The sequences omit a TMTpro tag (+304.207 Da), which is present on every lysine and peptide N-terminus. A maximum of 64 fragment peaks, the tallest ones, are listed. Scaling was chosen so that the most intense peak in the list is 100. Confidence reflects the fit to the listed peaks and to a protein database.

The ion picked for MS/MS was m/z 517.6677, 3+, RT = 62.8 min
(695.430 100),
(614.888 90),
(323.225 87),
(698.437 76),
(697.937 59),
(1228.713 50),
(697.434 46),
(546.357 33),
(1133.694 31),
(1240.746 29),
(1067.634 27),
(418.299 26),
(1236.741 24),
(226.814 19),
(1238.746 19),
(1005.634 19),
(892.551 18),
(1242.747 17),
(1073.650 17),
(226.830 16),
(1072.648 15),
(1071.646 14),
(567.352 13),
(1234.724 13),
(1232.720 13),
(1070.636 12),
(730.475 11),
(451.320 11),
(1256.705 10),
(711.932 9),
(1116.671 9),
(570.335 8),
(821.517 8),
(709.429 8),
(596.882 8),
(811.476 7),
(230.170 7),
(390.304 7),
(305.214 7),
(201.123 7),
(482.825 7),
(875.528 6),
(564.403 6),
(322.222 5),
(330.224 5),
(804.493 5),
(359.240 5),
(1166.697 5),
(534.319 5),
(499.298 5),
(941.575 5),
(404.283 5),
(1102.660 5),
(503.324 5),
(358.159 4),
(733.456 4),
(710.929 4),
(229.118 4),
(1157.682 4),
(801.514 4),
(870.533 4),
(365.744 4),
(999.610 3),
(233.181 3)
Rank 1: IQALDRVK (moderate); alternatively IQLADRVK (very weak)
Precursor neutral mass: 1549.981 Da
Peak assignments under the best match:
(695.430 100) unknown,
(614.888 90) unknown,
(323.225 87) unknown,
(698.437 76) unknown,
(697.937 59) unknown,
(1228.713 50) unknown,
(697.434 46) unknown,
(546.357 33) b2,
(1133.694 31) y7,
(1240.746 29) unknown,
(1067.634 27) unknown,
(418.299 26) b1,
(1236.741 24) unknown,
(226.814 19) unknown,
(1238.746 19) unknown,
(1005.634 19) y6,
(892.551 18) unknown,
(1242.747 17) unknown,
(1073.650 17) unknown,
(226.830 16) unknown,
(1072.648 15) unknown,
(1071.646 14) unknown,
(567.352 13) y7^2,
(1234.724 13) unknown,
(1232.720 13) unknown,
(1070.636 12) unknown,
(730.475 11) b4,
(451.320 11) y1,
(1256.705 10) unknown,
(711.932 9) unknown,
(1116.671 9) y7-17,
(570.335 8) unknown,
(821.517 8) y4,
(709.429 8) unknown,
(596.882 8) unknown,
(811.476 7) unknown,
(230.170 7) unknown,
(390.304 7) a1,
(305.214 7) tag ion,
(201.123 7) unknown,
(482.825 7) unknown,
(875.528 6) unknown,
(564.403 6) unknown,
(322.222 5) unknown,
(330.224 5) unknown,
(804.493 5) y4-17,
(359.240 5) unknown,
(1166.697 5) unknown,
(534.319 5) unknown,
(499.298 5) unknown,
(941.575 5) unknown,
(404.283 5) unknown,
(1102.660 5) unknown,
(503.324 5) y6^2,
(358.159 4) unknown,
(733.456 4) unknown,
(710.929 4) unknown,
(229.118 4) unknown,
(1157.682 4) unknown,
(801.514 4) unknown,
(870.533 4) unknown,
(365.744 4) unknown,
(999.610 3) unknown,
(233.181 3) unknown

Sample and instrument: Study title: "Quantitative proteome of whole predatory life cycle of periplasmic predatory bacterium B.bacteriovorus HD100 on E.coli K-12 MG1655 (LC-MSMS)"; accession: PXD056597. Taxonomy: Bdellovibrio bacteriovorus HD100. Sample details: strain: HD100 and K-12 MG1655; material: cell pellet; genotype: wild type; medium: Ca/HEPES buffer. The protein sample was treated with trypsin for digestion. These spectra were measured on Orbitrap Fusion Lumos.